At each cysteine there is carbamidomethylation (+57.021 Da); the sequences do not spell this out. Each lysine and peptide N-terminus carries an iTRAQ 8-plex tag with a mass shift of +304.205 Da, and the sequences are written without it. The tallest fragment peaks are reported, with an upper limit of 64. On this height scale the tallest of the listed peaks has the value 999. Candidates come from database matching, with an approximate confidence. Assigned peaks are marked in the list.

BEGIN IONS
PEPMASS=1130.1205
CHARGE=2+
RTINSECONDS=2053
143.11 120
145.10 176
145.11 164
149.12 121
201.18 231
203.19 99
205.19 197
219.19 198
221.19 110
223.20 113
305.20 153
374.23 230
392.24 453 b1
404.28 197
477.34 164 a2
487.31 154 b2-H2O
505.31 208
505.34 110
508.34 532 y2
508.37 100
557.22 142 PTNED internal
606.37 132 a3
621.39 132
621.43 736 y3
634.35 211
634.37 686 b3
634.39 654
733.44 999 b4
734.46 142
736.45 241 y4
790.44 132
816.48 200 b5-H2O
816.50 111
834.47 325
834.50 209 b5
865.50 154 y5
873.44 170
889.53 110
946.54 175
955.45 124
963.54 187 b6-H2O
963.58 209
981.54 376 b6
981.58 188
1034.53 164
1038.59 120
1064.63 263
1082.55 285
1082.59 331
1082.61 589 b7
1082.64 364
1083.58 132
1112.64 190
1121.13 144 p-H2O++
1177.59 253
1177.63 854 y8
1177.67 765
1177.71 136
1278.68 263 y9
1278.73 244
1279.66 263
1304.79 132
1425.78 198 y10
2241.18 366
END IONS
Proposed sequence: SLEVTFTPTNEDIGK, high, 99%
Formula: C86[13C]14H163N23[15N]2O33
Precursor mass error: +0.4 ppm
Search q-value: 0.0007
Species: Felis catus
Order not fixed by the main ion series: L2-E3, P8-N10, G14-K15

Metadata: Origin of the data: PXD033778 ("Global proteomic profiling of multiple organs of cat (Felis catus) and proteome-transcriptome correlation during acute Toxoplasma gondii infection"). The sample originates from Felis catus. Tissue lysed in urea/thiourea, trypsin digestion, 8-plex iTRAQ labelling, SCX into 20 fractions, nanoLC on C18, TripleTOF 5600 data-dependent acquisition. Sample conditions: time: 7 days post-infection. Digestion protease: trypsin. Spectra were acquired on TripleTOF 5600.